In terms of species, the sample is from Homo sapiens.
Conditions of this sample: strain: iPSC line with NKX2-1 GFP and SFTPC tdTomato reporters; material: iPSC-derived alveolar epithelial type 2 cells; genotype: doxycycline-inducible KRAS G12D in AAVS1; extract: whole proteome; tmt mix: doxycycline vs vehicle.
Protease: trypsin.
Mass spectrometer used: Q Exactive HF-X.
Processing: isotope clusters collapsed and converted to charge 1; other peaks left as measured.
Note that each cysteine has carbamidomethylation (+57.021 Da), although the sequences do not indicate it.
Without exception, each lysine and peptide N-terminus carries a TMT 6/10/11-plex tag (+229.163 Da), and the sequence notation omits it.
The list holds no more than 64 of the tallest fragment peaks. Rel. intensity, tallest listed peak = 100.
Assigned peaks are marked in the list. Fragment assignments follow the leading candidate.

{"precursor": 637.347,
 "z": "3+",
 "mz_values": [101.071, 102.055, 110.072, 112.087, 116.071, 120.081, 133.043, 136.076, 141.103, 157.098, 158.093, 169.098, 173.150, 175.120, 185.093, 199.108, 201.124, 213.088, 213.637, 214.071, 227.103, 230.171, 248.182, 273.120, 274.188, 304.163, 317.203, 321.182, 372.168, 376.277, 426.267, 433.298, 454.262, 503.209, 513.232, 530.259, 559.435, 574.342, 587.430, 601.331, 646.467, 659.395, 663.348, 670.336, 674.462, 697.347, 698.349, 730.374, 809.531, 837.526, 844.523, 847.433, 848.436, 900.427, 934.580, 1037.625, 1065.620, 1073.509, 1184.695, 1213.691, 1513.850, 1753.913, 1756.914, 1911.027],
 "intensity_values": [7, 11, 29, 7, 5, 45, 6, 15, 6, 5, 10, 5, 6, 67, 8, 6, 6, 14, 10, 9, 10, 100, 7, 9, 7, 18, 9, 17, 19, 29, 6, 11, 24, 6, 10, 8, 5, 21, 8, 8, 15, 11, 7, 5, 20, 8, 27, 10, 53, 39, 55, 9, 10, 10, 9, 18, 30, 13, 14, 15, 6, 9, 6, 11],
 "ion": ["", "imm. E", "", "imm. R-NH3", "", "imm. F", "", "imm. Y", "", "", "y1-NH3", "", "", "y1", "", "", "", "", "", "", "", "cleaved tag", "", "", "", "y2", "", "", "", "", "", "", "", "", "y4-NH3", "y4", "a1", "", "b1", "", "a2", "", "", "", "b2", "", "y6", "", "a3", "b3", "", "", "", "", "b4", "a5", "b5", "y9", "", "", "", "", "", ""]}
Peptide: KSYPMFPAPEER - 0.99
Modified residues: only the fixed ones | Calculated mass: 1909.0173 Da | Intensity explained: 52% | Bond coverage: 9 of 11 | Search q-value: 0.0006 | From protein: Cleavage and polyadenylation specificity factor subunit 2 (CPSF2, Q9P2I0) | Protein positions: 459-470 | Organism: Homo sapiens | Measured neutral mass: 1909.019 Da | Residues whose order the peaks leave open: P7-A8, P9-E10